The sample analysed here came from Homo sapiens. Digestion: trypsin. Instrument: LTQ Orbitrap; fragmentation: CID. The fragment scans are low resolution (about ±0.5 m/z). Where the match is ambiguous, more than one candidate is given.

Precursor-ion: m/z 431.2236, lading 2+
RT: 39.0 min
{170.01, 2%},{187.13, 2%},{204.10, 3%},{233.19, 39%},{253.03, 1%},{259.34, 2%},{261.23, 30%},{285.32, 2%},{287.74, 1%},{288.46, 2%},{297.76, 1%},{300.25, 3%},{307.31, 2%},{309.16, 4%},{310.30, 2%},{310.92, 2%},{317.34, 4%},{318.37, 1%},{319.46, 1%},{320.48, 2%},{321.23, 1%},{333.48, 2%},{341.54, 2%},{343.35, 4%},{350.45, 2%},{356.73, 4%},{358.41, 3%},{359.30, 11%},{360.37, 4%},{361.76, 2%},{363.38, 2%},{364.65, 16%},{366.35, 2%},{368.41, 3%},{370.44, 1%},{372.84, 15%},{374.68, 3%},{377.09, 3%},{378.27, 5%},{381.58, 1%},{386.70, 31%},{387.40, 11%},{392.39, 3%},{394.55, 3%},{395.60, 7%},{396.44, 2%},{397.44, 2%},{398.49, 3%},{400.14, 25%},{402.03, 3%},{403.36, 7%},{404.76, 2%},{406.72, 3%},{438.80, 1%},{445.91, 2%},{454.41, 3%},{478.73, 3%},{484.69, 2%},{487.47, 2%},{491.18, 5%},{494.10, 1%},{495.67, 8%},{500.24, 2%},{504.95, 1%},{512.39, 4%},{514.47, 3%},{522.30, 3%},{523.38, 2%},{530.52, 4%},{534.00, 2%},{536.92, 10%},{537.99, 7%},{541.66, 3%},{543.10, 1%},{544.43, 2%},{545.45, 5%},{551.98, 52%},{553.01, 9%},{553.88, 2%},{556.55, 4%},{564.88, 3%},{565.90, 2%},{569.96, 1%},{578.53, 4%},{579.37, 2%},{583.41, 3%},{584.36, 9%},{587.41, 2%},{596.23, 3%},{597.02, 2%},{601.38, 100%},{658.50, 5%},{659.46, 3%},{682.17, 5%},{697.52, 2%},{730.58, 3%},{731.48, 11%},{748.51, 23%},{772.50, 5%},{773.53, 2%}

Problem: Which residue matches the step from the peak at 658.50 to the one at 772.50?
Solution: It works out to 114.00, which fits asparagine (N) (residue mass 114.04).

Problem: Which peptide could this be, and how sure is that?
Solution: IFFHLNA - 99%

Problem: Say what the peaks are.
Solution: y2+ = 204.10, a2+ = 233.19, b2+ = 261.23, y3-NH3+ = 300.25, y3+ = 317.34, b6++ = 386.70, y4+ = 454.41, b4+ = 545.45, y5-NH3+ = 584.36, y5+ = 601.38, b5+ = 658.50, b5+ 13C = 659.46, y6-NH3+ = 731.48, y6+ = 748.51, b6+ = 772.50, b6+ 13C = 773.53

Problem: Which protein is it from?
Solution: Alpha-1B-glycoprotein (A1BG, P04217), residues 262 to 268.

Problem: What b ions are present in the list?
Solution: b2, b4, b5 and b6.

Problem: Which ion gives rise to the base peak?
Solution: The signal at m/z 601.38 corresponds to y5+, namely the last 5 residues (FHLNA), charge 1+.